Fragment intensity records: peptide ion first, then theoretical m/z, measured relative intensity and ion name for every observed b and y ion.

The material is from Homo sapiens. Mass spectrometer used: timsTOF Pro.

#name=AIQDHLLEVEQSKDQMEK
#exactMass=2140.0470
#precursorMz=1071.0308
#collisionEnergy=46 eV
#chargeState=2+
407.196 (30%) = y3;
535.254 (85%) = y4;
565.273 (18%) = b5;
650.281 (38%) = y5;
678.357 (72%) = b6;
791.441 (48%) = b7;
865.408 (17%) = y7;
920.484 (100%) = b8;
993.467 (18%) = y8;
1019.552 (14%) = b9;
1221.578 (35%) = y10;
1276.653 (52%) = b11;
1350.621 (41%) = y11;
1576.789 (15%) = y13
END

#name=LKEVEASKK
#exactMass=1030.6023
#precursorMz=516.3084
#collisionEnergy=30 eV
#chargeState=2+
275.208 (35%) = y2;
362.240 (16%) = y3;
371.229 (38%) = b3;
433.277 (19%) = y4;
470.297 (21%) = b4;
562.320 (24%) = y5;
599.340 (12%) = b5;
661.388 (23%) = y6;
670.377 (12%) = b6;
757.409 (27%) = b7;
790.430 (100%) = y7;
885.504 (6%) = b8;
918.525 (6%) = y8
END

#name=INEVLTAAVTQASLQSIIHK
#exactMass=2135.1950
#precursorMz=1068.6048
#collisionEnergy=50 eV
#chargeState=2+
228.134 (81%) = b2;
284.172 (54%) = y2;
357.177 (90%) = b3;
397.256 (53%) = y3;
456.245 (69%) = b4;
510.340 (8%) = y4;
569.329 (45%) = b5;
597.372 (43%) = y5;
670.377 (57%) = b6;
725.430 (28%) = y6;
741.414 (28%) = b7;
812.451 (100%) = b8;
838.515 (31%) = y7;
911.520 (18%) = b9;
925.547 (31%) = y8;
996.584 (43%) = y9;
1012.567 (41%) = b10;
1124.642 (8%) = y10;
1211.663 (25%) = b12;
1225.690 (34%) = y11;
1324.758 (8%) = y12;
1395.795 (28%) = y13;
1466.833 (18%) = y14;
1567.880 (18%) = y15
END

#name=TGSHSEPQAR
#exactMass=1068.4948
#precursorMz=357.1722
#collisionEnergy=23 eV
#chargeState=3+
246.156 (56%) = y2;
383.167 (71%) = b4;
470.199 (79%) = b5;
471.267 (100%) = y4;
600.310 (30%) = y5;
687.342 (27%) = y6;
824.401 (29%) = y7
END

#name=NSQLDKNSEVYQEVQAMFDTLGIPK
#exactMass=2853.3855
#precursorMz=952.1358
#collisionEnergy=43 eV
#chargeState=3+
202.082 (26%) = b2;
244.166 (74%) = y2;
330.141 (33%) = b3;
357.250 (55%) = y3;
414.271 (25%) = y4;
443.225 (38%) = b4;
445.753 (17%) = y8++;
508.736 (10%) = b9++;
527.355 (42%) = y5;
558.252 (44%) = b5;
558.270 (24%) = b10++;
610.821 (15%) = y11++;
628.403 (60%) = y6;
639.802 (8%) = b11++;
660.355 (35%) = y12++;
686.347 (18%) = b6;
703.831 (100%) = b12++;
743.430 (34%) = y7;
768.352 (64%) = b13++;
800.390 (45%) = b7;
817.886 (15%) = b14++;
881.916 (48%) = b15++;
887.422 (32%) = b8;
890.498 (16%) = y8;
917.434 (38%) = b16++;
1016.464 (31%) = b9;
1021.539 (45%) = y9;
1028.009 (33%) = y18++;
1092.576 (8%) = y10;
1115.533 (45%) = b10;
1164.526 (33%) = b20++;
1206.591 (19%) = y21++;
1220.634 (20%) = y11;
1221.068 (50%) = b21++;
1249.579 (33%) = b22++;
1263.133 (26%) = y22++;
1278.596 (8%) = b11;
1319.703 (26%) = y12;
1448.745 (25%) = y13;
1535.697 (22%) = b13
END

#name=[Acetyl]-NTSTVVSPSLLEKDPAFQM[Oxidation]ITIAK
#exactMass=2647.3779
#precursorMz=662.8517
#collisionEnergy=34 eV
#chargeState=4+
218.150 (27%) = y2;
258.108 (100%) = b2;
331.234 (59%) = y3;
346.704 (73%) = y6++;
519.786 (44%) = y9++;
689.874 (39%) = y12++;
692.401 (82%) = y6;
754.395 (63%) = y13++;
1250.645 (12%) = y11
END